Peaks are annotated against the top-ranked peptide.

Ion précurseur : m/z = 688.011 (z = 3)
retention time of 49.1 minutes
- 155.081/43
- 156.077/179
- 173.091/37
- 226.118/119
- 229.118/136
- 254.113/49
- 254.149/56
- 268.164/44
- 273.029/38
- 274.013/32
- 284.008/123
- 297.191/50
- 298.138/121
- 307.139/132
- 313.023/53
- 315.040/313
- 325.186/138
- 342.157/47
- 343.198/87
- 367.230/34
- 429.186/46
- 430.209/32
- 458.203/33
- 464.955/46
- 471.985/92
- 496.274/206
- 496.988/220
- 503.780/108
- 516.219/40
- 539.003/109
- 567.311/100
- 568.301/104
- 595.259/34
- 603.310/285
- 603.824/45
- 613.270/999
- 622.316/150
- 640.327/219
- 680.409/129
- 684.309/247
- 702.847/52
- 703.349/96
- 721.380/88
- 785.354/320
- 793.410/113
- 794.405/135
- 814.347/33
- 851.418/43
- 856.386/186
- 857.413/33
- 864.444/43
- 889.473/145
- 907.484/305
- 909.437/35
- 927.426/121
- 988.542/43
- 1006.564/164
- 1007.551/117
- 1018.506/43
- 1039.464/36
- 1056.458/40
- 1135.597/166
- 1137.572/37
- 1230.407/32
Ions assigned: [(156.077, "y1 +H"), (342.157, "y2 +W"), (429.186, "y3 +S"), (516.219, "y4 +S"), (613.270, "y5 +P"), (307.139, "y5++"), (684.309, "y6 +A"), (785.354, "y7 +T"), (856.386, "y8 +A"), (927.426, "y9 +A"), (1056.458, "y10 +E"), (343.198, "b4"), (640.327, "b7 +PAE"), (794.405, "b9 +PG"), (907.484, "b10 +L"), (1006.564, "b11 +V"), (1135.597, "b12 +E"), (595.259, "y5-H2O"), (298.138, "y5-H2O++"), (702.847, "y14-H2O++"), (851.418, "y17-H2O++"), (254.149, "b3-H2O"), (325.186, "b4-H2O"), (622.316, "b7-H2O"), (889.473, "b10-H2O"), (988.542, "b11-H2O"), (155.081, "internal-PG"), (173.091, "internal-TA"), (229.118, "internal-VE"), (268.164, "internal-PGL"), (367.230, "internal-PGLV"), (458.203, "internal-PSSW"), (496.274, "internal-PGLVE"), (567.311, "internal-PGLVEA")]
Peptide matches: {"IGTAPAEPGLVEAATAPSSWH": "very strong, 99%"}
PTMs: none
Chemical formula: C92H140N24O30
Monoisotopic mass: 2061.0167 Da
Matched intensity: 65%
Bonds covered: 14 of 20
Species: Homo sapiens
Measured neutral mass: 2061.011 Da

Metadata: The sample originates from Homo sapiens. Peptide fragmentation: HCD.